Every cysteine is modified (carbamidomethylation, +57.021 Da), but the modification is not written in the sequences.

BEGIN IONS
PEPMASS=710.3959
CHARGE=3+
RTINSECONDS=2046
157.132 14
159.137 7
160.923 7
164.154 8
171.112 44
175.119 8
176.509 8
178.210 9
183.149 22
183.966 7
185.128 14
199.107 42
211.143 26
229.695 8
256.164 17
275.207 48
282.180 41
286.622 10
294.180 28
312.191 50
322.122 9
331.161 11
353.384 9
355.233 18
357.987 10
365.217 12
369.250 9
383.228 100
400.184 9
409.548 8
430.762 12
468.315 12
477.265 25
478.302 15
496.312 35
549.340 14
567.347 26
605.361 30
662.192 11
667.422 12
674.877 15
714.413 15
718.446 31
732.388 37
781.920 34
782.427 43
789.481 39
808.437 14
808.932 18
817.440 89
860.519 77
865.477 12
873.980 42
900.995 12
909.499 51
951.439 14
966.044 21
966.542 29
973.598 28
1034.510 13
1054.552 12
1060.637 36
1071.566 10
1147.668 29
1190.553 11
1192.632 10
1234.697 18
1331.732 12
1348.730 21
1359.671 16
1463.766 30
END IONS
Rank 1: TPLAIAVDNSSSIAALKSDKK (very strong)
Elemental formula: C92H161N25O32 | Precursor error: -3.8 ppm | Explained intensity: 85% | Bond coverage: 17 of 20 | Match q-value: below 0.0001
Explained peaks: internal LA-CO at 157.132, a2 at 171.112, internal PL-CO at 183.149, internal LA at 185.128, b2 at 199.107, internal PL at 211.143, internal AIA at 256.164, y2 at 275.207, internal PLA at 282.180, b3-H2O at 294.180, b3 at 312.191, internal KSD at 331.161, a4 at 355.233, b4-H2O at 365.217, internal LAIA at 369.250, b4 at 383.228, internal AVDN at 400.184, y8++ at 430.762, a5 at 468.315, y4 at 477.265, b5-H2O at 478.302, b5 at 496.312, b6-H2O at 549.340, b6 at 567.347, y5 at 605.361, y13++ at 674.877, y6 at 718.446, y14++ at 732.388, y15++ at 781.920, y15++ isotope at 782.427, y7 at 789.481, y16-H2O++ at 808.437, y16-NH3++ at 808.932, y16++ at 817.440, y8 at 860.519, y17-NH3++ at 865.477, y17++ at 873.980, y18-NH3++ at 900.995, y18++ at 909.499, y19++ at 966.044, y19++ isotope at 966.542, y9 at 973.598, y10 at 1060.637, y11 at 1147.668, y12 at 1234.697, y13 at 1348.730, y14 at 1463.766

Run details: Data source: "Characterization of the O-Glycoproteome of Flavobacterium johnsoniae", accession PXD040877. The sample was obtained from Flavobacterium johnsoniae UW101. Conditions of this sample: strain: UW101; extract: SDS-PAGE gel bands, trypsin digest. For digestion, trypsin was used. Acquisition instrument: Orbitrap Fusion Lumos.